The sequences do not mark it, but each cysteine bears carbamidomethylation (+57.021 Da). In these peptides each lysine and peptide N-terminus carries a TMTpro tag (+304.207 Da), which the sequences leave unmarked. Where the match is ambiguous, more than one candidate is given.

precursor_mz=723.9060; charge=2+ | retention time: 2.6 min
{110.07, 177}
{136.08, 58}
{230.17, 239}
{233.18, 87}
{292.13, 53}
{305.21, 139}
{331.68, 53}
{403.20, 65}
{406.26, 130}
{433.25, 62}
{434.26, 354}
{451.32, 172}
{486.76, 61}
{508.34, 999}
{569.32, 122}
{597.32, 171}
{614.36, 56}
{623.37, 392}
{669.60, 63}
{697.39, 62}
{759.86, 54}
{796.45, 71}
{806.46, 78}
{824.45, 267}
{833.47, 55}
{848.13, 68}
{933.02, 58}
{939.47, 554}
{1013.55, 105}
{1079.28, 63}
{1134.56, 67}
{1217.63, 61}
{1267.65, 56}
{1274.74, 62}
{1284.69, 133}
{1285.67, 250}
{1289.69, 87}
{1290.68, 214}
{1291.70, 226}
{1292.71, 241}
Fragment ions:
136.08: immonium Y
292.13: int. YQ
305.21: intact tag
406.26: a1
434.26: b1
451.32: y1
508.34: y2
569.32: a2
597.32: b2
623.37: y3
697.39: a3
796.45: a4
824.45: b4
833.47: y5-NH3
939.47: b5
1013.55: y6
Peptide matches:
#1 EYQVN[Deamidated]GK - 0.98
PTMs: deamidation on N5
Molecular formula: C52[13C]14H105N11[15N]4O20
Share of listed intensity explained: 59%
Cleavages seen: 5 of 6
Order not shown by the fragments: Q3-V4

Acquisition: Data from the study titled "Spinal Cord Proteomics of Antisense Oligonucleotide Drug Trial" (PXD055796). The sample analysed here came from Homo sapiens. The sample: run type: fraction series; material: spinal cord tissue; extract: high-pH reversed-phase peptide fraction; fraction: 60. Proteins were proteolysed with trypsin. Setup: Orbitrap Astral, HCD.